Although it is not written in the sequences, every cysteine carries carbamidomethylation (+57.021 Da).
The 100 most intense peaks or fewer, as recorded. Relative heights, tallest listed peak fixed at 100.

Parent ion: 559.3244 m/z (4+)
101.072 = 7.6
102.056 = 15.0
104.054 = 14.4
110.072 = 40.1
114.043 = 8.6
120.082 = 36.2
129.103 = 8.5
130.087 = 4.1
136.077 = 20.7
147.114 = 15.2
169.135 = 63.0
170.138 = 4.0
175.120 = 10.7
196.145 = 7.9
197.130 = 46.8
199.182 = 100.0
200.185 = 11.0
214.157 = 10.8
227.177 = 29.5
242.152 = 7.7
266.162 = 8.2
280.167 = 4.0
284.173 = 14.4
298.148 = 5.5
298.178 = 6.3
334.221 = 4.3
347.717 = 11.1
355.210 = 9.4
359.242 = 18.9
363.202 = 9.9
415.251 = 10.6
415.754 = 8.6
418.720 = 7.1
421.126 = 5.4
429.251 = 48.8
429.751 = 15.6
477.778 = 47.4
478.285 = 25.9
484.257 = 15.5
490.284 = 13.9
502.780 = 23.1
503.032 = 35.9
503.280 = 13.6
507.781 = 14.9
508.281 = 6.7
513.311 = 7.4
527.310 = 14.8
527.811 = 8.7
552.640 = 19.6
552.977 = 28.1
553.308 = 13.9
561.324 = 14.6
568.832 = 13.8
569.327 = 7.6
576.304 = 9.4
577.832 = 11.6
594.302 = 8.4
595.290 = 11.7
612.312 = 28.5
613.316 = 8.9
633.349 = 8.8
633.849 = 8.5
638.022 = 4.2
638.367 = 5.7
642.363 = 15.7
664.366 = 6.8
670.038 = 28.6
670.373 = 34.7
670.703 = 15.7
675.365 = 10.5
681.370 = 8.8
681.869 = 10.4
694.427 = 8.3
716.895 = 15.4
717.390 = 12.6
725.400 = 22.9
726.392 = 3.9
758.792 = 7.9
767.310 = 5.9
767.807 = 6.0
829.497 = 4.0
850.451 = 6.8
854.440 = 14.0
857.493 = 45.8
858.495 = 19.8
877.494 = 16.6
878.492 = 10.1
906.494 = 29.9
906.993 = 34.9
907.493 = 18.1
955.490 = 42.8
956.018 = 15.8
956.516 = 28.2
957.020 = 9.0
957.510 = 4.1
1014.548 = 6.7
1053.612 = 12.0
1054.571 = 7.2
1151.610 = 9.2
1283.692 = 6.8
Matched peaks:
147.114 → y1 +K
284.173 → y2 +H
355.210 → y3 +A
484.257 → y4 +E
612.312 → y5 +Q
725.400 → y6 +I
363.202 → y6(2+)
854.440 → y7 +E
955.490 → y8 +T
1054.571 → y9 +V
1151.610 → y10 +P
576.304 → y10(2+)
906.494 → y15(2+)
956.018 → y16(2+) +V
670.038 → y17(3+) +P
502.780 → y17(4+)
227.177 → b2 +LL
129.103 → y1-H2O
130.087 → y1-NH3
266.162 → y2-H2O
594.302 → y5-H2O
595.290 → y5-NH3
298.148 → y5-NH3(2+)
418.720 → y7-H2O(2+)
199.182 → a2
280.167 → int(PVT-H2O)
298.178 → int(PVT)
694.427 → int(PVLDRI)
101.072 → Q immonium
102.056 → E immonium
110.072 → H immonium
136.077 → Y immonium
200.185 → a2+i
503.032 → y17(4+)+i
503.280 → y17(4+)+2i
613.316 → y5+i
670.373 → y17(3+)+i
670.703 → y17(3+)+2i
906.993 → y15(2+)+i
907.493 → y15(2+)+2i
956.516 → y16(2+)+i
957.020 → y16(2+)+2i
Matches:
  LLPVLDRIYPVTEIQEAHK (confidence 99%)
Modifications: none
Elemental formula: C103H168N26O29
Mass error: +9.6 ppm
Backbone bonds with an ion: 13 of 18
Source protein: Quinone oxidoreductase PIG3 (TP53I3, Q53FA7)
Position in protein: 297-315
Protein's organism: Homo sapiens

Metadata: Source organism: Homo sapiens. Conditions of this sample: material: cell line; strain: TYKNU. The protease here was trypsin. Method used for fragmentation: HCD.